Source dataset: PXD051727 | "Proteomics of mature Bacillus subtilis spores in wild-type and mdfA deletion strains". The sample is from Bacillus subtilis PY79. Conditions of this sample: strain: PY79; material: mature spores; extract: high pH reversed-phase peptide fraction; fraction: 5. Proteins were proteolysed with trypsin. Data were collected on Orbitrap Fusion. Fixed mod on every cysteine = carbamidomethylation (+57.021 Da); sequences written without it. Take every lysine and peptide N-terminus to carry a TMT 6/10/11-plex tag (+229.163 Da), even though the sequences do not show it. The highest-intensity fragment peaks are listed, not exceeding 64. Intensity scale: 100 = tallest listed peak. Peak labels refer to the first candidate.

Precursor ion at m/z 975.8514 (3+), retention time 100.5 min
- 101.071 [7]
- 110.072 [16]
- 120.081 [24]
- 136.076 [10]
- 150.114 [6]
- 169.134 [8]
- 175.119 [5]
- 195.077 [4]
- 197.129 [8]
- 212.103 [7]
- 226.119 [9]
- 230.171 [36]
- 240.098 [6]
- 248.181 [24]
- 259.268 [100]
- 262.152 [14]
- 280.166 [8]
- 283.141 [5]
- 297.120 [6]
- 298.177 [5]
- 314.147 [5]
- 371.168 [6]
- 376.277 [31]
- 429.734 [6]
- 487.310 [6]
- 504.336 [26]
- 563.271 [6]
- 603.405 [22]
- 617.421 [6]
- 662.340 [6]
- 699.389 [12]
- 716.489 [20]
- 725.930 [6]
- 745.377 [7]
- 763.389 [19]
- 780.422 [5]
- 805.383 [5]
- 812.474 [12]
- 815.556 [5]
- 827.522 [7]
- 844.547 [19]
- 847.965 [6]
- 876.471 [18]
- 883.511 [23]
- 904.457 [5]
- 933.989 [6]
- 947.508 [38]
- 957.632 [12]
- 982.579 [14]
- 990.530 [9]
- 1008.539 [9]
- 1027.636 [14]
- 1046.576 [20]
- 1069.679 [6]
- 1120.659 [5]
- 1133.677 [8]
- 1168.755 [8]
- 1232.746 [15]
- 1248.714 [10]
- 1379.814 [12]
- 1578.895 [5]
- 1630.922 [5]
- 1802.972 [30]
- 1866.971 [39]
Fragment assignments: y1 (376.277), y2 (504.336), y3 (603.405), y4 (716.489), y5 (844.547), y6 (957.632), b3 (563.271), b4 (662.340), b5 (763.389), b6 (876.471), b7 (947.508), b8 (1046.576), y2-17 (487.310), y5-17 (827.522), b5-64 (699.389), b5-18 (745.377), b6-64 (812.474), b7-64 (883.511), b8-64 (982.579), Imm-Q (101.071), Imm-F (120.081), cleaved tag (230.171)
Proposed sequence: M(ox)GEVTIAVFDDTCGNLIQIVQK
Confidence: confident
Mods: oxidation on M1; Formula: C122[13C]8H215N29[15N]2O40S2; Monoisotopic mass: 2924.5393 Da; Precursor error: -2.4 ppm; Backbone bonds with an ion: 12 of 21; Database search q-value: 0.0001; Taxon: Bacillus subtilis